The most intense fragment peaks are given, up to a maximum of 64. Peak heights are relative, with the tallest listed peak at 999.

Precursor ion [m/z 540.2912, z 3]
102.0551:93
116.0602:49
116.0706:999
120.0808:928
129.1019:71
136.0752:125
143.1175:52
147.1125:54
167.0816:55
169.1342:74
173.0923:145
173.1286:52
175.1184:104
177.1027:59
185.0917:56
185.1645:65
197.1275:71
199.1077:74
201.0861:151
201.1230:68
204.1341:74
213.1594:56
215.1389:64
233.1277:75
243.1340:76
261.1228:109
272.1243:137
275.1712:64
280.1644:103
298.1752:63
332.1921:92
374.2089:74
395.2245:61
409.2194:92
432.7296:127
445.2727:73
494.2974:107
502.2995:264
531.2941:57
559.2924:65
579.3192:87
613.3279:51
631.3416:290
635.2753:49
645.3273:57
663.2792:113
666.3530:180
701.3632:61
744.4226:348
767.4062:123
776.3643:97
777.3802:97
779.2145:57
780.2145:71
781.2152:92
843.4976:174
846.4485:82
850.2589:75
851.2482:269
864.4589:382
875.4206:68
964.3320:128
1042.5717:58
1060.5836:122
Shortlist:
* AEAMPYIVLEGLGAGK	99%
Mods: none
Molecular formula: C73H119N17O22S
Calculated monoisotopic mass: 1617.8436 Da
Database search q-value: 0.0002
Assignments: y1 147.1125; y2 204.1341; y3 275.1712; y4 332.1921; y5 445.2727; y6 502.2995; y7 631.3416; y8 744.4226; y9 843.4976; b2 201.0861; b3 272.1243; b6 663.2792; b7 776.3643; b8 875.4206; y1-H2O 129.1019; y7-H2O 613.3279; a2 173.0923; internal-PYI 374.2089; Imm-E 102.0551; Imm-Y 136.0752

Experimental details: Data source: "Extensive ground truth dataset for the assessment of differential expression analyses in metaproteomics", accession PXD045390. Digestion was done with trypsin. MS/MS on Orbitrap Exploris 480, fragmentation by HCD.